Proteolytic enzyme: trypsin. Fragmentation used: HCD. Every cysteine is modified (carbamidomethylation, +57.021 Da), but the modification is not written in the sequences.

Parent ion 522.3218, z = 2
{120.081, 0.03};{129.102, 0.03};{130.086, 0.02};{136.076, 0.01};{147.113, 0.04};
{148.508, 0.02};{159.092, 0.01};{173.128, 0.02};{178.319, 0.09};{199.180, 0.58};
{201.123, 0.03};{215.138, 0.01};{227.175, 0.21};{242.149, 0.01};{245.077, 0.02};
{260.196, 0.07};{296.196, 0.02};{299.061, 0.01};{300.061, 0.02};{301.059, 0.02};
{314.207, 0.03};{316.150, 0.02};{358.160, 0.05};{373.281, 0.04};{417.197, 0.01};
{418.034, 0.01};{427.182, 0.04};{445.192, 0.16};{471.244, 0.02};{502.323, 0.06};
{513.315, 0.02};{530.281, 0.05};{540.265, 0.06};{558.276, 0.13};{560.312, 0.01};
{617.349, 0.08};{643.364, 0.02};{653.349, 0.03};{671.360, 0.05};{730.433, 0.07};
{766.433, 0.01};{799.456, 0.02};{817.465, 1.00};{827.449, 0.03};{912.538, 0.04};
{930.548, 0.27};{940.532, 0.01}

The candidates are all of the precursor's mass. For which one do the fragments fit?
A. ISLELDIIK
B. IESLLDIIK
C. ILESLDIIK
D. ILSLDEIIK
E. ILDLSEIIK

D, which is ILSLDEIIK.

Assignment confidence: very high, 99%
Annotated peaks: 129.10 y(1)-H2O+ | 130.09 y(1)-NH3+ | 147.11 y(1)+ | 173.13 internal LS-CO | 199.18 a(2)+ | 201.12 internal LS | 227.18 b(2)+ | 245.08 internal DE | 260.20 y(2)+ | 296.20 b(3)-H2O+ | 314.21 b(3)+ | 316.15 internal SLD | 358.16 internal LDE | 373.28 y(3)+ | 445.19 internal SLDE | 471.24 internal LDEI | 502.32 y(4)+ | 513.32 p-H2O++ | 617.35 y(5)+ | 643.36 a(6)+ | 653.35 b(6)-H2O+ | 671.36 b(6)+ | 730.43 y(6)+ | 766.43 b(7)-H2O+ | 799.46 y(7)-H2O+ | 817.47 y(7)+ | 912.54 y(8)-H2O+ | 930.55 y(8)+